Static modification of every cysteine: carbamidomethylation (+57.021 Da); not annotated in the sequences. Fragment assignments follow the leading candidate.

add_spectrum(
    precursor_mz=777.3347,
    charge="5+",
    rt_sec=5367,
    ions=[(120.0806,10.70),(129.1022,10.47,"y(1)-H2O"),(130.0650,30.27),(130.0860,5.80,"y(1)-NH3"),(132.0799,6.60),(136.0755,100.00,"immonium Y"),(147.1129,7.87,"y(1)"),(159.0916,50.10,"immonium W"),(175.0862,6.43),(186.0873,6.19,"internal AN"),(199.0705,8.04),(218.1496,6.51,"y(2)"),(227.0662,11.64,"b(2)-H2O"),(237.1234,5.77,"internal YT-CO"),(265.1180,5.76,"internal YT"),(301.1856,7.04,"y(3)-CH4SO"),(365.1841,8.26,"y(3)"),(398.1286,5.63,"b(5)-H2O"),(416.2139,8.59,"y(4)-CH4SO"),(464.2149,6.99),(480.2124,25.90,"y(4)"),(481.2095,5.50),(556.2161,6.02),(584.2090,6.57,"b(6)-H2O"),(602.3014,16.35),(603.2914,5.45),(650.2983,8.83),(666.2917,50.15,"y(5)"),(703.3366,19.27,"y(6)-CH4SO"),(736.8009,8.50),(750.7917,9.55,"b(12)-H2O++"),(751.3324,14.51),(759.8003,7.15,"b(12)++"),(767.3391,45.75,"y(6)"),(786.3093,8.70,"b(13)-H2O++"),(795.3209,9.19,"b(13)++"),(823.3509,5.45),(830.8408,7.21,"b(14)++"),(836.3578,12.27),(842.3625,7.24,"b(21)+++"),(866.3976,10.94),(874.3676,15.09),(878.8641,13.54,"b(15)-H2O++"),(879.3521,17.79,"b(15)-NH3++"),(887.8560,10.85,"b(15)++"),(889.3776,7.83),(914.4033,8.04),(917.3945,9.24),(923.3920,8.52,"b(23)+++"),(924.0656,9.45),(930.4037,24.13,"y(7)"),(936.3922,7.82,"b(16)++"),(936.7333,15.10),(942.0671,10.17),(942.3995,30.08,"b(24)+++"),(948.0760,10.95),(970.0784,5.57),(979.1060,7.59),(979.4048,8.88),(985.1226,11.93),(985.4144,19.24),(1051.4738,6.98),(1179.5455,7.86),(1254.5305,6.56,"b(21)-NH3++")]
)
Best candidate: EDGGGWWYNRCHAANPNGRYYWGGQYTWDM(+15.99)AK 0.90
Monoisotopic mass: 3881.6277 Da; Precursor mass error: +2.4 ppm; Intensity explained: 64%; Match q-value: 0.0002; Protein's organism: Homo sapiens; Observed mass: 3881.637 Da

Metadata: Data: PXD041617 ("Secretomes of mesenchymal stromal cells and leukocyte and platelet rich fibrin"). Sample source (organism): Homo sapiens. Conditions of this sample: material: L-PRF conditioned medium; extract: conditioned medium, 3 kDa ultrafiltration. The proteins had been digested by trypsin. Instrument: LTQ Orbitrap Elite, HCD.